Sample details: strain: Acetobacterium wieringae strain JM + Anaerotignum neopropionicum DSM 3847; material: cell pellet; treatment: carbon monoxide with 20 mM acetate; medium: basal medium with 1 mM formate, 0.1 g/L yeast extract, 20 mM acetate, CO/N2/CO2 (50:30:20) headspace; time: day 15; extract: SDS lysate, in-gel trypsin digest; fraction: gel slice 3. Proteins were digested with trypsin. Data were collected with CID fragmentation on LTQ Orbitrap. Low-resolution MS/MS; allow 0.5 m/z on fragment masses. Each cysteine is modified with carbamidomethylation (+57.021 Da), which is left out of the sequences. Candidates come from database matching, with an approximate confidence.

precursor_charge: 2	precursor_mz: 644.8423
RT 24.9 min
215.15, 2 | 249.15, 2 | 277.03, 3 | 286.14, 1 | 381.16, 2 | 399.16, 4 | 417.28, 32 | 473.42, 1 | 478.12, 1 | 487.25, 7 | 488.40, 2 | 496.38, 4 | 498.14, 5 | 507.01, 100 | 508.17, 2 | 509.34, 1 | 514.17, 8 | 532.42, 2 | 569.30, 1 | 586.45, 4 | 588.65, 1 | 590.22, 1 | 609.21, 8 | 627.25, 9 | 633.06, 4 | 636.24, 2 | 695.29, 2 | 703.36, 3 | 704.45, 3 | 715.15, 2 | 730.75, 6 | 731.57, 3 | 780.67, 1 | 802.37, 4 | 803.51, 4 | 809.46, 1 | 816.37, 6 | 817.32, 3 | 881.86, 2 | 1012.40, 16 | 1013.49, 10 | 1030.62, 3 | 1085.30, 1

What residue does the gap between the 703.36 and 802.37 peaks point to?
gap=99.01; residue=valine (V); residue mass=99.07

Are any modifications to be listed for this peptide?
No, there is none to report.

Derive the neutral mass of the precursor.
The value is 1287.670 Da, the product of (m/z − 1.00728) and 2.

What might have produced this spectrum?
LYPVTEVPADGK
Posterior probability: 99%

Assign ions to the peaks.
- 487.25: y5
- 816.37: y8 +TEV
- 1012.40: y10 +PV
- 507.01: y10^2
- 277.03: b2 +LY
- 703.36: b6
- 802.37: b7 +V
- 249.15: a2
- 488.40: y5 13C
- 817.32: y8 13C
- 1013.49: y10 13C